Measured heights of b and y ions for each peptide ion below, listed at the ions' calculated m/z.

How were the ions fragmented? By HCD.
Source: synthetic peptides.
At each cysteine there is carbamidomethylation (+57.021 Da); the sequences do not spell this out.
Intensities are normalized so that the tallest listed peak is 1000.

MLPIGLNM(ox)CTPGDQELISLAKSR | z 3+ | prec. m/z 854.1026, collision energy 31
175.119 / 90 y1+, 245.132 / 320 b2+, 262.151 / 140 y2+, 287.687 / 20 y5++, 331.203 / 110 y6++, 342.185 / 160 b3+, 387.745 / 110 y7++, 390.246 / 160 y3+
444.287 / 90 y8++, 461.283 / 350 y4+, 508.809 / 30 y9++, 512.290 / 60 b5+, 572.838 / 50 y10++, 574.367 / 170 y5+, 625.374 / 30 b6+, 630.351 / 30 y11++
661.399 / 1000 y6+, 707.388 / 600 y13++, 757.912 / 130 y14++, 774.483 / 680 y7+, 837.928 / 110 y15++, 887.567 / 370 y8+, 911.445 / 110 y16++, 968.467 / 230 y17++
1016.610 / 220 y9+, 1025.009 / 50 y18++, 1053.520 / 440 y19++, 1110.062 / 110 y20++, 1144.668 / 200 y10+, 1147.531 / 60 b10+, 1150.078 / 70 b21++, 1158.588 / 500 y21++
1215.130 / 20 y22++, 1259.695 / 30 y11+, 1316.717 / 50 y12+, 1413.770 / 550 y13+, 1514.817 / 80 y14+, 1674.848 / 40 y15+

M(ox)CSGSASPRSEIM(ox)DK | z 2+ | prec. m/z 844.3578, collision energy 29
147.113 / 600 y1+, 262.140 / 600 y2+, 308.073 / 1000 b2+, 395.105 / 400 b3+, 409.175 / 400 y3+, 522.259 / 400 y4+, 690.825 / 400 y13++, 770.840 / 400 y14++
771.305 / 800 b14++, 991.488 / 600 y8+, 1078.520 / 800 y9+, 1149.557 / 400 y10+, 1166.457 / 400 b11+, 1279.541 / 400 b12+, 1293.610 / 400 y12+, 1380.642 / 800 y13+

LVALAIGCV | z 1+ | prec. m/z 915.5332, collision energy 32
213.160 / 250 b2+, 278.117 / 330 y2+, 284.197 / 930 b3+, 335.138 / 240 y3+, 397.281 / 500 b4+, 448.222 / 200 y4+, 468.318 / 1000 b5+, 519.260 / 120 y5+
581.402 / 120 b6+, 632.344 / 50 y6+, 638.424 / 30 b7+, 703.381 / 20 y7+, 798.454 / 20 b8+

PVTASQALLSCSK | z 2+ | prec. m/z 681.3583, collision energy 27
197.128 / 475 b2+, 234.145 / 50 y2+, 298.176 / 275 b3+, 369.213 / 150 b4+, 394.175 / 100 y3+, 456.245 / 75 b5+, 481.208 / 325 y4+, 583.298 / 50 y11++
584.304 / 75 b6+, 594.292 / 200 y5+, 655.341 / 100 b7+, 707.376 / 175 y6+, 768.425 / 75 b8+, 778.413 / 275 y7+, 881.509 / 75 b9+, 906.471 / 175 y8+
993.503 / 450 y9+, 1064.541 / 275 y10+, 1165.588 / 1000 y11+, 1264.657 / 75 y12+